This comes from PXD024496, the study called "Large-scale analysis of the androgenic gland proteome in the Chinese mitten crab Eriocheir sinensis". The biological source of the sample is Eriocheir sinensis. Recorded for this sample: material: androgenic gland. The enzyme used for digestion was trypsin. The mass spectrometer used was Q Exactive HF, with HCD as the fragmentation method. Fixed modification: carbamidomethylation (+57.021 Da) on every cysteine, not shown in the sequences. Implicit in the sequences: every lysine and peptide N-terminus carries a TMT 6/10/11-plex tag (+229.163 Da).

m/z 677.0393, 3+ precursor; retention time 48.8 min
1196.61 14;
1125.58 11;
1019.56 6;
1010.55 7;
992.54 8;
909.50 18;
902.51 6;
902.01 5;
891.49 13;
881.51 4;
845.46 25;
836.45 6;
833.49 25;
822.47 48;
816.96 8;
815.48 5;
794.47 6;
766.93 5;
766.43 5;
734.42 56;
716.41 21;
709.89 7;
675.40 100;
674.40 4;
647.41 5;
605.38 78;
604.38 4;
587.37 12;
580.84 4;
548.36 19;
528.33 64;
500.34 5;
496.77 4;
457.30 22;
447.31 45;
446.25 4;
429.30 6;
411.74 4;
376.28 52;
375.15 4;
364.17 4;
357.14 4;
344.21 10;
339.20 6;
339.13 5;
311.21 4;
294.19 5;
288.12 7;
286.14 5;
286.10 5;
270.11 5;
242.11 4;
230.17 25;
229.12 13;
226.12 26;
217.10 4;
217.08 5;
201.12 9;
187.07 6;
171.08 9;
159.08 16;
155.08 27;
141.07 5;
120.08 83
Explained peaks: 675.40 b(4)+, 120.08 Imm-F, 605.38 y(4)+, 528.33 b(3)+, 734.42 y(5)+, 376.28 y(1)+, 822.47 b(5)+, 447.31 y(2)+, 230.17 whole tag, 833.49 y(6)+, 457.30 b(2)+, 716.41 y(5)-H2O+, 548.36 y(3)+, 909.50 b(6)+, 159.08 int. GT, 1196.61 b(9)+, 229.12 int. VE, 891.49 b(6)-H2O+, 587.37 y(4)-H2O+, 1125.58 b(8)+, 344.21 b(1)+, 201.12 int. VE-CO, 992.54 b(7)-H2O+, 288.12 int. TN(deam)A, 1010.55 b(7)+, 429.30 a(2)+, 187.07 int. N(deam)A, 794.47 a(5)+, 1019.56 y(8)+, 141.07 int. GT-H2O, 294.19 y(4)-H2O++, 647.41 a(4)+, 270.11 int. TN(deam)A-H2O, 815.48 y(6)-H2O+, 217.08 int. TN(deam), 286.14 int. N(deam)AV, 500.34 a(3)+, 375.15 int. STN(deam)A, 881.51 a(6)+
Leading candidate: NLAFFSTN(deam)AVEGTAK - secure
Modified residues: deamidation on N8
Chemical formula: C86[13C]8H147N19[15N]2O28
Calculated monoisotopic mass: 2028.0934 Da
Intensity explained: 82%
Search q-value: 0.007